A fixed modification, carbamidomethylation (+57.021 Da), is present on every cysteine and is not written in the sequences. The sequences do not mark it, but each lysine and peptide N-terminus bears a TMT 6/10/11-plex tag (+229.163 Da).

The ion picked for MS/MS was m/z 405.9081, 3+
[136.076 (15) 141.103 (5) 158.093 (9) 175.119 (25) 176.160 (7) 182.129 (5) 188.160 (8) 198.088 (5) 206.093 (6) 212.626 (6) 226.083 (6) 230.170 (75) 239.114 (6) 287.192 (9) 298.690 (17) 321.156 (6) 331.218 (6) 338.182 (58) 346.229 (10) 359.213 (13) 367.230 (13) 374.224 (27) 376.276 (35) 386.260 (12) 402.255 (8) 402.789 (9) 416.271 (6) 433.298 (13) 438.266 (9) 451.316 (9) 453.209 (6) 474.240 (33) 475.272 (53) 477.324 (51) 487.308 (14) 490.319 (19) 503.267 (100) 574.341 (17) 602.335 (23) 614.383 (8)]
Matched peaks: {"y1 +K": 376.28, "y2 +T": 477.32, "y3 +H": 614.38, "b1 +G": 287.19, "b2 +S": 374.22, "b3 +E": 503.27, "b4 +V": 602.34, "y3-H2O^2+": 298.69, "a2": 346.23, "a3": 475.27, "a4": 574.34, "internal-HT": 239.11, "internal-VHT": 338.18, "internal-SEVH": 453.21, "whole tag": 230.17}
Candidate: GSEVHTK - 0.99
Mods: only the fixed ones; Monoisotopic mass: 1214.7025 Da; Precursor mass error: -0.0 ppm; Organism: Mus musculus; Measured neutral mass: 1214.702 Da; Order taken from the database: none

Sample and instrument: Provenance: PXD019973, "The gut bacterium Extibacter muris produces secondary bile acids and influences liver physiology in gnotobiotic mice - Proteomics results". Material from Mus musculus was analysed. Experimental condition: material: liver. The protein sample was treated with trypsin for digestion. Run on Q Exactive HF.